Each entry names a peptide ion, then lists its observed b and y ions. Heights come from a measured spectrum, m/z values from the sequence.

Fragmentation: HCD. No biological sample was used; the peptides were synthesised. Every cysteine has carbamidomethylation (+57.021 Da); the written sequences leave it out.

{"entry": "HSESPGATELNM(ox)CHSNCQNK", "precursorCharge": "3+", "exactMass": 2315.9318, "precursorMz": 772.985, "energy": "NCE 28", "mz_array": [225.098, 354.141, 441.173, 711.290, 750.320, 896.374, 938.890, 982.406, 1046.928, 1047.409, 1090.444], "intensity_array": [100, 25, 50, 25, 50, 50, 100, 75, 75, 75, 100], "assignment": ["b2", "b3", "b4", "y11++", "y6", "b9", "y16++", "y17++", "y18++", "y8", "y19++"]}

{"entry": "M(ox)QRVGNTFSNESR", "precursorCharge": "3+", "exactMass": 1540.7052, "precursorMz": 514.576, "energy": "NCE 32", "mz_array": [175.119, 262.151, 276.101, 296.638, 351.671, 391.194, 402.195, 432.202, 505.237, 506.228, 531.271, 588.292, 592.269, 633.813, 697.842, 702.335, 739.337, 803.383, 840.385, 950.451], "intensity_array": [4, 17, 1, 1, 8, 7, 12, 4, 23, 4, 3, 5, 100, 6, 4, 17, 24, 17, 4, 1], "assignment": ["y1", "y2", "b2", "y5++", "b6++", "y3", "b7++", "b3", "y4", "y9++", "b4", "b5", "y5", "y11++", "y12++", "b6", "y6", "b7", "y7", "b8"]}

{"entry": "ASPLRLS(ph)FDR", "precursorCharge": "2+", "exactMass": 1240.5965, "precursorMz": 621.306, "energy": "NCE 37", "mz_array": [159.076, 175.119, 256.129, 290.146, 369.213, 437.214, 525.314, 542.271, 638.398], "intensity_array": [9, 100, 2, 5, 2, 13, 13, 3, 4], "assignment": ["b2", "y1", "b3", "y2", "b4", "y3", "b5", "y8++", "b6"]}

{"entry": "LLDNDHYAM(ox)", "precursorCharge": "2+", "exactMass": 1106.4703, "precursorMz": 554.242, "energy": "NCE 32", "mz_array": [166.053, 227.175, 237.090, 342.202, 400.154, 497.700, 537.213, 652.240, 708.331, 766.282, 871.394, 881.309, 994.393], "intensity_array": [82, 25, 17, 6, 8, 2, 22, 9, 6, 19, 6, 100, 32], "assignment": ["y1", "b2", "y2", "b3", "y3", "y8++", "y4", "y5", "b6", "y6", "b7", "y7", "y8"]}

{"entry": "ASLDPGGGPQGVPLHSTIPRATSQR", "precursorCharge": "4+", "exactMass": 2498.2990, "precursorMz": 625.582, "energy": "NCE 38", "mz_array": [159.076, 175.119, 387.187, 408.228, 418.562, 488.607, 515.294, 558.810, 562.294, 615.674, 627.339, 683.881, 705.047, 732.408, 781.942, 810.452, 815.448, 874.482, 923.008, 951.519, 980.030, 1008.540], "intensity_array": [10, 8, 6, 2, 5, 4, 2, 12, 2, 3, 15, 6, 6, 100, 6, 25, 2, 5, 8, 3, 3, 6], "assignment": ["b2", "y1", "b4", "y7++", "y11+++", "y13+++", "y9++", "y10++", "y5", "y17+++", "y11++", "y12++", "y21+++", "y13++", "y14++", "y15++", "y7", "y16++", "y17++", "y18++", "y19++", "y20++"]}

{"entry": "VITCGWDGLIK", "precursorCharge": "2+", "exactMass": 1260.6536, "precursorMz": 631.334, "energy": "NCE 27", "mz_array": [147.113, 213.160, 260.197, 314.207, 430.302, 474.238, 474.734, 525.258, 545.329, 581.800, 731.409, 788.430, 948.461, 1002.471, 1049.508, 1162.593], "intensity_array": [10, 65, 7, 13, 15, 2, 15, 56, 9, 6, 8, 46, 28, 1, 100, 4], "assignment": ["y1", "b2", "y2", "b3", "y4", "b4", "y8++", "y9++", "y5", "y10++", "y6", "y7", "y8", "b9", "y9", "y10"]}

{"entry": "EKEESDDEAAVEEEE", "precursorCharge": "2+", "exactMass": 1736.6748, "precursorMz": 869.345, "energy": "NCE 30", "mz_array": [148.060, 277.103, 406.146, 481.683, 517.201, 535.188, 552.720, 718.289, 833.316, 962.359, 1033.396, 1104.433, 1203.501, 1332.544, 1461.586], "intensity_array": [100, 56, 26, 15, 15, 15, 21, 21, 12, 21, 26, 62, 59, 35, 15], "assignment": ["y1", "y2", "y3", "b8++", "b9++", "y4", "b10++", "b6", "b7", "b8", "b9", "b10", "b11", "b12", "b13"]}

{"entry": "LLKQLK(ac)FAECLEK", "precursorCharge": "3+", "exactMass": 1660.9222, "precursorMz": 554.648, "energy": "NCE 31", "mz_array": [147.113, 227.175, 276.155, 355.270, 383.763, 389.239, 448.713, 457.297, 483.329, 533.766, 549.270, 596.413, 654.337, 678.313, 718.384, 749.350, 766.519, 774.926, 896.418, 913.587, 1066.524, 1179.608, 1307.666], "intensity_array": [13, 11, 9, 2, 11, 7, 2, 2, 17, 6, 22, 18, 2, 38, 100, 72, 15, 43, 97, 3, 14, 16, 10], "assignment": ["y1", "b2", "y2", "b3", "b6++", "y3", "y7++", "b7++", "b4", "y8++", "y4", "b5", "y10++", "y5", "y11++", "y6", "b6", "y12++", "y7", "b7", "y8", "y9", "y10"]}

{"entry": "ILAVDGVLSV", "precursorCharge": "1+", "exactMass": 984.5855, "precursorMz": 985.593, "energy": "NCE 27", "mz_array": [205.118, 227.175, 298.213, 318.202, 397.281, 474.292, 512.308, 569.329, 589.319, 668.398, 688.388, 759.425, 781.482, 868.514], "intensity_array": [2, 8, 19, 7, 11, 3, 17, 73, 7, 100, 6, 5, 32, 12], "assignment": ["y2", "b2", "b3", "y3", "b4", "y5", "b5", "b6", "y6", "b7", "y7", "y8", "b8", "b9"]}

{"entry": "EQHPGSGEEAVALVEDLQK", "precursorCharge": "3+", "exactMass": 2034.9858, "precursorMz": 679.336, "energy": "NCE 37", "mz_array": [147.113, 258.108, 275.171, 388.255, 395.167, 411.672, 476.194, 503.282, 511.712, 549.242, 561.247, 596.765, 632.325, 636.274, 693.295, 731.393, 822.338, 844.477, 915.515, 951.380, 1014.583, 1022.417, 1121.486, 1192.523, 1305.607], "intensity_array": [15, 3, 31, 35, 33, 5, 17, 36, 26, 3, 6, 3, 77, 4, 8, 100, 26, 58, 71, 46, 12, 85, 16, 17, 3], "assignment": ["y1", "b2", "y2", "y3", "b3", "b8++", "b9++", "y4", "b10++", "b5", "b11++", "b12++", "y5", "b6", "b7", "y6", "b8", "y7", "y8", "b9", "y9", "b10", "b11", "b12", "b13"]}

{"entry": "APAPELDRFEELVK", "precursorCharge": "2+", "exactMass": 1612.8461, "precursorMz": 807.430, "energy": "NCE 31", "mz_array": [147.113, 169.097, 240.134, 246.181, 359.265, 628.301, 684.843, 687.867, 723.385, 734.378, 771.912, 920.520, 1126.553, 1255.595, 1277.674, 1368.679, 1374.726, 1445.763, 1467.748], "intensity_array": [75, 58, 33, 58, 17, 50, 50, 100, 25, 8, 50, 17, 8, 50, 8, 50, 58, 33, 42], "assignment": ["y1", "b2", "b3", "y2", "y3", "b11++", "b12++", "y11++", "y12++", "b13++", "y13++", "y7", "b10", "b11", "y10", "b12", "y11", "y12", "b13"]}

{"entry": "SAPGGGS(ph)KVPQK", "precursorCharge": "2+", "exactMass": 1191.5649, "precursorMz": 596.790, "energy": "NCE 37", "mz_array": [147.113, 159.076, 275.171, 372.224, 440.718, 471.293, 517.755, 553.274, 599.388, 937.450, 1034.503], "intensity_array": [20, 11, 9, 100, 3, 9, 49, 2, 4, 11, 4], "assignment": ["y1", "b2", "y2", "y3", "y8++", "y4", "y10++", "y11++", "y5", "y9", "y10"]}